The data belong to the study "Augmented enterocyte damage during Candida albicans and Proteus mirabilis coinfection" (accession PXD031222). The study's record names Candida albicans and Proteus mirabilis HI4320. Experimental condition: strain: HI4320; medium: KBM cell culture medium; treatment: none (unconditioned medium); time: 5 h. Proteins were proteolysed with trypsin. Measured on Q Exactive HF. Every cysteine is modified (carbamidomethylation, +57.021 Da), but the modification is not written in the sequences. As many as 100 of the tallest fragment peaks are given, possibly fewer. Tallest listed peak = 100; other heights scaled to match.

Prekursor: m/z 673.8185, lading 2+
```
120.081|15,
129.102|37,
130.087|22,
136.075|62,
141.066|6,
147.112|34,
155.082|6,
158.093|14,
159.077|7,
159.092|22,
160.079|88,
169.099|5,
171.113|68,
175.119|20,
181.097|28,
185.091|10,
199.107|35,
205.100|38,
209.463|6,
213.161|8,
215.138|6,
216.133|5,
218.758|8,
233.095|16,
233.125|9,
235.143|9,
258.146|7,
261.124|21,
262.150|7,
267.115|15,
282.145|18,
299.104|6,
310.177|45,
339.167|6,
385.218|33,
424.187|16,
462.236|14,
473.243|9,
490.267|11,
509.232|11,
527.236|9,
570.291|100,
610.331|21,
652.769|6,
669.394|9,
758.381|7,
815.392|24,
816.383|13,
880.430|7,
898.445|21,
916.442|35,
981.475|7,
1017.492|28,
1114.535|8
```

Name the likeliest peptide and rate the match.
MTPTTGSTPYYK
Match probability: 99%

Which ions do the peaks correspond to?
- y1-H2O+, 129.102
- y1-NH3+, 130.087
- imm Y, 136.075
- internal TG-H2O, 141.066
- y1+, 147.112
- internal TG, 159.077
- internal TP-CO, 171.113
- internal TP-H2O, 181.097
- internal TP, 199.107
- a2+, 205.100
- b2+, 233.095
- internal PY, 261.124
- y2+, 310.177
- internal PYY, 424.187
- y3+, 473.243
- y4+, 570.291
- y6+, 758.381
- y7+, 815.392
- y8-H2O+, 898.445
- y8+, 916.442
- y9+, 1017.492
- y10+, 1114.535